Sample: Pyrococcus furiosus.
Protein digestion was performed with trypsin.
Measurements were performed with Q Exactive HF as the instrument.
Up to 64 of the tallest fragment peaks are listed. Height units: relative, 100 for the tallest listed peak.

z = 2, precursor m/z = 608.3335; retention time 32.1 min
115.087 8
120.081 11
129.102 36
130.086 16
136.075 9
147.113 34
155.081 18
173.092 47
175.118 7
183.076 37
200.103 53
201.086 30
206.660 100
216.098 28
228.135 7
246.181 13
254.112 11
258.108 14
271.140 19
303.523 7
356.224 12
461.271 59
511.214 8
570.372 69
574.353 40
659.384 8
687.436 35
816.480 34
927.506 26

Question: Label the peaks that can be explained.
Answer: y(1)-H2O = 129.102, y(1)-NH3 = 130.086, y(1) = 147.113, a(2) = 173.092, b(2)-H2O = 183.076, internal AQ = 200.103, b(2) = 201.086, internal SQ = 216.098, internal QV = 228.135, y(2) = 246.181, b(3)-H2O = 254.112, internal QE = 258.108, internal AAQ = 271.140, y(4) = 461.271, b(5)-H2O = 511.214, y(5) = 574.353, y(6) = 687.436, y(7) = 816.480, y(8)-NH3 = 927.506

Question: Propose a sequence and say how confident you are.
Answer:
1) EAAQELLSQVK (secure, 99%)

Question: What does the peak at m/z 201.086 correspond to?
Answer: The annotation at m/z 201.086 is b(2), which stands for the first 2 residues (EA), charge 1+.

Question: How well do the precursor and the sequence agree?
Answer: The calculated m/z equals 608.3326; accordingly, the error equals +1.5 ppm.

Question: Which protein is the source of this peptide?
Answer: RNA 3'-terminal phosphate cyclase (rtc, Q8U0N7), residues 265 to 275.